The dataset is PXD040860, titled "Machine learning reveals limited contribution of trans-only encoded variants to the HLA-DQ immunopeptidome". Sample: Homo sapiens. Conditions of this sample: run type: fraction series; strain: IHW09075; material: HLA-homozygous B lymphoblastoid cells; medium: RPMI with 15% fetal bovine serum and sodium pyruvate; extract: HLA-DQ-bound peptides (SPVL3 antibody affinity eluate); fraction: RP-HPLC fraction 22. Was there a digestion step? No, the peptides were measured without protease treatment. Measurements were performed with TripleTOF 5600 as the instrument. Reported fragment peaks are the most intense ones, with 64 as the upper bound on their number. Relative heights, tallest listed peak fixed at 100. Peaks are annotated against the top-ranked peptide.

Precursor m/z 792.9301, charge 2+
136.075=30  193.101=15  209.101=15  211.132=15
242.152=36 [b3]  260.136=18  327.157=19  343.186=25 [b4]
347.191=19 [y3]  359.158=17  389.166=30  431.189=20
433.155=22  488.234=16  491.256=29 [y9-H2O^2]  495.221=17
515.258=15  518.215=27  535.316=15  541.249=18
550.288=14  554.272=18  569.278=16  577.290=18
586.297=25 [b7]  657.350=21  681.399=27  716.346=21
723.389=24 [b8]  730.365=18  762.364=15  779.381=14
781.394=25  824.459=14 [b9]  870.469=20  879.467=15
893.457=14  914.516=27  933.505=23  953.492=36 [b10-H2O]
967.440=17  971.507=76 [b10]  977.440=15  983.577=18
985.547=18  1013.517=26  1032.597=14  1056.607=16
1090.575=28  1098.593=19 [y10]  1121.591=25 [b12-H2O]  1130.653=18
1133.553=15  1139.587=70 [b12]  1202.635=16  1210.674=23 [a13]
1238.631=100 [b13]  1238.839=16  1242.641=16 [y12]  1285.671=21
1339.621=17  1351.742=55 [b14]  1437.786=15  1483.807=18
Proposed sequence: GALTSGVHTFPAVLQS
ID confidence: 0.99
Modifications: none
Molecular formula: C71H113N19O22
Intensity explained: 40%
Bonds covered: 10 of 15